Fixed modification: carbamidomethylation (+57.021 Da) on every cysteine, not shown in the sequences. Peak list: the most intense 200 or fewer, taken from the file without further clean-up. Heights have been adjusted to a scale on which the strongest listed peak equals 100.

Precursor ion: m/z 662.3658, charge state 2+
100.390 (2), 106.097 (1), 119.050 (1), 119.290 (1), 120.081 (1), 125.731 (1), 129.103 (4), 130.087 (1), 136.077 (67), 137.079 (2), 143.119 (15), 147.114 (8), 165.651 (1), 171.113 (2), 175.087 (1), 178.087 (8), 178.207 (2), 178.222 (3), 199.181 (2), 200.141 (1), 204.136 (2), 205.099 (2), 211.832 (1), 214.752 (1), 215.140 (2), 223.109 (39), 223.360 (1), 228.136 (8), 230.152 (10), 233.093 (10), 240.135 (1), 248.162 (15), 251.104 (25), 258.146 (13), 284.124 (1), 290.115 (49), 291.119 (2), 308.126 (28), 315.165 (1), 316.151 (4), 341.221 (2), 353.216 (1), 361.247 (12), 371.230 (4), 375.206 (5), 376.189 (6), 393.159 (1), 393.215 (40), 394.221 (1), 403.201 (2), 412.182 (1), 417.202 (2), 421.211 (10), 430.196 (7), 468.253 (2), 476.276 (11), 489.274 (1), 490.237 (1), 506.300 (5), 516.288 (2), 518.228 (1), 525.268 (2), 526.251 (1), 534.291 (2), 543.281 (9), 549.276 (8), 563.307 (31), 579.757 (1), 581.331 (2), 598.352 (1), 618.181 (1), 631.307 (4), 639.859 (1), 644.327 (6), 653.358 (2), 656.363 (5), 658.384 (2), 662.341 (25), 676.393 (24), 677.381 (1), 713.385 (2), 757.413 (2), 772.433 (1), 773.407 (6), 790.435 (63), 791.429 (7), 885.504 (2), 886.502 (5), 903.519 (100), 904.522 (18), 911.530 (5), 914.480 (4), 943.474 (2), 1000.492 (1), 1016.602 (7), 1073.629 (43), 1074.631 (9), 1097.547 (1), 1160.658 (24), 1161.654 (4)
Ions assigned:
- y1-H2O, 129.10
- y1-NH3, 130.09
- imm. Y, 136.08
- imm. Y M+1, 137.08
- GI-CO internal, 143.12
- y1, 147.11
- GI internal, 171.11
- LN-CO internal, 200.14
- IT internal, 215.14
- a2, 223.11
- LN internal, 228.14
- y2-H2O, 230.15
- b2-H2O, 233.09
- SGI-H2O internal, 240.14
- y2, 248.16
- b2, 251.10
- SGI internal, 258.15
- b3-H2O, 290.12
- b3-H2O M+1, 291.12
- b3, 308.13
- NLS internal, 315.17
- LSD internal, 316.15
- ILN internal, 341.22
- y3, 361.25
- SGIL internal, 371.23
- a4, 393.22
- a4 M+1, 394.22
- b4-H2O, 403.20
- SDIT internal, 417.20
- b4, 421.21
- NLSD internal, 430.20
- y4, 476.28
- a5, 506.30
- b5-H2O, 516.29
- b5, 534.29
- y5, 563.31
- b6-NH3, 631.31
- p-H2O++, 653.36
- y6-H2O, 658.38
- y6, 676.39
- y7-NH3, 773.41
- y7, 790.44
- y7 M+1, 791.43
- y8-H2O, 885.50
- y8-NH3, 886.50
- y8, 903.52
- y8 M+1, 904.52
- y9, 1016.60
- y10, 1073.63
- y10 M+1, 1074.63
- y11, 1160.66
- y11 M+1, 1161.65
Peptide call: YSGILNLSDITK
Est. probability: 0.99
Matched intensity: 85%
Neutral mass: 1322.717 Da
Order not fixed by the main ion series: none

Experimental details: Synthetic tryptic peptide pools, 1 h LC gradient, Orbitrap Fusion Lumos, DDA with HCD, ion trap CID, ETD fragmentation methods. Sample details: run type: standard; material: synthetic tryptic peptide pool. Precursors were fragmented using HCD. The peptides are synthetic standards.